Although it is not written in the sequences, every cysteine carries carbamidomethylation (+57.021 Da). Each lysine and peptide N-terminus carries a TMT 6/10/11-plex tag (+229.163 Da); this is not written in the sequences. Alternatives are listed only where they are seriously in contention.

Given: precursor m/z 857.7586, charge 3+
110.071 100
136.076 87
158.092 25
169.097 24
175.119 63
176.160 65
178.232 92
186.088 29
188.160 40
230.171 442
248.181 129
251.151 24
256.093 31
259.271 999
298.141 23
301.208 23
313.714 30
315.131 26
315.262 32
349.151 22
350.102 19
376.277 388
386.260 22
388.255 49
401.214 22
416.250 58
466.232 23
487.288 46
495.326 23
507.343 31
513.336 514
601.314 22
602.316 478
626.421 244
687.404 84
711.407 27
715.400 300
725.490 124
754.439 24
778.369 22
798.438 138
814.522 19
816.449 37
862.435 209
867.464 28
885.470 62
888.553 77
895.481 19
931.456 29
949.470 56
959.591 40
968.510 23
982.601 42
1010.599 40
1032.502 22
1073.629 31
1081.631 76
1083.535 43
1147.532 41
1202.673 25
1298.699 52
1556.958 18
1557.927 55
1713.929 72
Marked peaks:
y2	513.336
b3	602.316
whole tag	230.171
y1	376.277
b4	715.400
y3	626.421
b5	862.435
b5-CH4SO	798.438
y4	725.490
H immonium	110.071
Y immonium	136.076
a4	687.404
y5	888.553
b6-CH4SO	885.470
b1	416.250
b6	949.470
a1	388.255
b2	487.288
b8-CH4SO	1147.532
y6	959.591
y7	1073.629
y3++	313.714
int NA	186.088
b6-H2O	931.456
int ENA	315.131
int NA-CO	158.092
y8	1202.673
int LH	251.151
y2-H2O	495.326
b7-CH4SO	1032.502
int NAY	349.151
int SM[+15.9949]D	350.102
Candidates:
1. WADIM[+15.9949]SM[+15.9949]DGTENAYVLHK (confidence 99%)
Modified residues: oxidation on M5 and oxidation on M7 | Calculated mass: 2570.2551 Da | Intensity explained: 63% | Bond coverage: 14 of 17 | From protein: Succinate dehydrogenase flavoprotein subunit (sdhA, P08065) | Position in protein: 436-453 | Stretches of unproven order: M7-T10

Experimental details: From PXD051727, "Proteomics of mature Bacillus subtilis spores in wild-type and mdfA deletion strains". Organism(s): Bacillus subtilis PY79. Experimental condition: strain: PY79; material: mature spores; extract: high pH reversed-phase peptide fraction; fraction: 4. The peptides result from digestion with trypsin. Run on Orbitrap Fusion.